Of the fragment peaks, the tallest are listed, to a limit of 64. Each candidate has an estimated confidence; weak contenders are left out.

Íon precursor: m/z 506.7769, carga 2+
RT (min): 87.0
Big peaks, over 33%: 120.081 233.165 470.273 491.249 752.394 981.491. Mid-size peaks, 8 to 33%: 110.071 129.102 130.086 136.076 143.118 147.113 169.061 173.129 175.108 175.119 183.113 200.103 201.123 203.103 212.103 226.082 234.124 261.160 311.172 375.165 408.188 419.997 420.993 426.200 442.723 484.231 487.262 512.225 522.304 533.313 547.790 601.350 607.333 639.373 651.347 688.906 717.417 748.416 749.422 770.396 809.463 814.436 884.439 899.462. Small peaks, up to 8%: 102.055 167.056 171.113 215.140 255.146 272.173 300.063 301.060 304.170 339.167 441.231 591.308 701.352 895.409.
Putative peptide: LFTELAYR, very likely, 95%
PTMs: none
Molecular formula: C48H73N11O13
Explained intensity: 35%
Cleavages seen: 5 of 7
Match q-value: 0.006
Observed mass: 1011.539 Da
Fragment assignments: 491.249 b4; 752.394 y6; 120.081 Imm-F; 233.165 a2; 175.119 y1; 136.076 Imm-Y; 651.347 y5; 522.304 y4; 261.160 b2; 899.462 y7; 102.055 Imm-E; 441.231 y7-H2O(2+)

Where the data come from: Recorded for this sample: organism: Phelipanche ramosa; material: seeds. The peptides result from digestion with trypsin. The mass spectrometer used was Orbitrap Exploris 240, with HCD as the fragmentation method.